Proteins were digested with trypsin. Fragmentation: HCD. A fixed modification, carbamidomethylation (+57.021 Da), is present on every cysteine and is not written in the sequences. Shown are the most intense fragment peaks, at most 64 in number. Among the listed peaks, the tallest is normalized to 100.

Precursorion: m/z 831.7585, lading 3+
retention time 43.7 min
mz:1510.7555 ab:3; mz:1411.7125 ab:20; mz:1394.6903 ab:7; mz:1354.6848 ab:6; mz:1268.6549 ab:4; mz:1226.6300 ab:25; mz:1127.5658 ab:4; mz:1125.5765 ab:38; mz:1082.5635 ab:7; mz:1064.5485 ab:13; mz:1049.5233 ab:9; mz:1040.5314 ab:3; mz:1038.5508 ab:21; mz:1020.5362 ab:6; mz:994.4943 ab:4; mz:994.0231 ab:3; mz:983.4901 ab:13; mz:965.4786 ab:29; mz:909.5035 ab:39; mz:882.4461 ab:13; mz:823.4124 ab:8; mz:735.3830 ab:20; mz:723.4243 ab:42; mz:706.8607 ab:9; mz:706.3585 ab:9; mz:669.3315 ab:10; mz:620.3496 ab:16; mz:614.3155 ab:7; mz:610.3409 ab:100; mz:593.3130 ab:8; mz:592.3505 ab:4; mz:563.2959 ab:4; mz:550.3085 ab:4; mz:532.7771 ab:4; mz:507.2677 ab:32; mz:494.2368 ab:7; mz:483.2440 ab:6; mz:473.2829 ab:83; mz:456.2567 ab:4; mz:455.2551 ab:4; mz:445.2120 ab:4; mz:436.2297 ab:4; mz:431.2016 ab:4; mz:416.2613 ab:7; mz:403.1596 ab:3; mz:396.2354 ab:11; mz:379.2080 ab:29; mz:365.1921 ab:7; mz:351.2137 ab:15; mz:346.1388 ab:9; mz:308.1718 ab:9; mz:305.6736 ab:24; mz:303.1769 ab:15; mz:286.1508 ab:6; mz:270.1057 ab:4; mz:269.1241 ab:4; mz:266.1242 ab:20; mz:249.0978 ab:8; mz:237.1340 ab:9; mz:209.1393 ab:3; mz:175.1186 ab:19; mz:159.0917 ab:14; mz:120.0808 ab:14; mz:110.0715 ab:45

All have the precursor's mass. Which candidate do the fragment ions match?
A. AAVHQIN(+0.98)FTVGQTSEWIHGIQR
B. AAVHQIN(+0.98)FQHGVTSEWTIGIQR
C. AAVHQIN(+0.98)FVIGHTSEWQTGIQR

A; AAVHQIN(+0.98)FTVGQTSEWIHGIQR. b and y ions that find a matching peak: 23 for A, 10 for B and 10 for C.

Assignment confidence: 0.99
Peak identities: y_5 610.3409, y_4 473.2829, H immonium 110.0715, y_6 723.4243, y_7 909.5035, y_9 1125.5765, b_5 507.2677, b_4 379.2080, b_9-H2O 965.4786, y_10 1226.6300, y_5(2+) 305.6736, y_8 1038.5508, internal HQ 266.1242, y_12 1411.7125, b_7 735.3830, y_1 175.1186, b_6 620.3496, y_2 303.1769, a_4 351.2137, F immonium 120.0808, W immonium 159.0917, b_9 983.4901, b_8 882.4461, b_10-H2O 1064.5485, y_11-NH3(2+) 669.3315, y_12(2+) M+1 706.8607, y_18-NH3(2+) 1049.5233, internal AVH 308.1718, internal VH 237.1340, y_12(2+) 706.3585, y_5-NH3 593.3130, internal VHQ 365.1921, internal HQIN(+0.98) 494.2368, y_3 416.2613, b_10 1082.5635, y_12-NH3 1394.6903, y_8-H2O 1020.5362, y_2-NH3 286.1508, y_11 1354.6848, b_9-H2O(2+) 483.2440, internal AVHQ 436.2297, y_4-NH3 456.2567, y_9(2+) 563.2959, b_10-H2O(2+) 532.7771, y_7(2+) 455.2551, internal VH-CO 209.1393, internal SEW 403.1596